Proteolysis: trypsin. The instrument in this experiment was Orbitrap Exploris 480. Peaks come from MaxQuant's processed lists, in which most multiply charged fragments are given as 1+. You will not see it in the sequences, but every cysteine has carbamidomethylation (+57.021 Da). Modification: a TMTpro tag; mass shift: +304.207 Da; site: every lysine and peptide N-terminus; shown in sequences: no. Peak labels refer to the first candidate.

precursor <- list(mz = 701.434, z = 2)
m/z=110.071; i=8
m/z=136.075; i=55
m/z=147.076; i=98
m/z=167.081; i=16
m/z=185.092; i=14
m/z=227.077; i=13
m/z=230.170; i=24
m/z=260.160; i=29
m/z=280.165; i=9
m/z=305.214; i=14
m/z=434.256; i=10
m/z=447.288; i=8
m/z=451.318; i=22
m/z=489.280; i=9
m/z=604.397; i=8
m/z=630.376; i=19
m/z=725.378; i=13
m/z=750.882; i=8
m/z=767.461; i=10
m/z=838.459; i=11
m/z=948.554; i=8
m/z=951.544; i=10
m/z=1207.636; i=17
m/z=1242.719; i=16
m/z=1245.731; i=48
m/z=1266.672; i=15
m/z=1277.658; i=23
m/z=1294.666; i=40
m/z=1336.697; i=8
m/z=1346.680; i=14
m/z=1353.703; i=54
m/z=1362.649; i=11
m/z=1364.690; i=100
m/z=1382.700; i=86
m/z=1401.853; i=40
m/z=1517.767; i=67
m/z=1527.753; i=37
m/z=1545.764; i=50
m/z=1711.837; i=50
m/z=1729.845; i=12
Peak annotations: 136.08 [immonium Y], 1401.85 [prec], 451.32 [y1], 305.21 [tag ion], 725.38 [b4], 838.46 [b5], 951.54 [b6], 447.29 [b2]
Sequence: AAYDLLK
Estimated probability: 90%
Also possible: none
Calculated monoisotopic mass: 1400.8524 Da | Intensity explained: 16% | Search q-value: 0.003 | Residues the ladder does not order: A1-A2, Y3-D4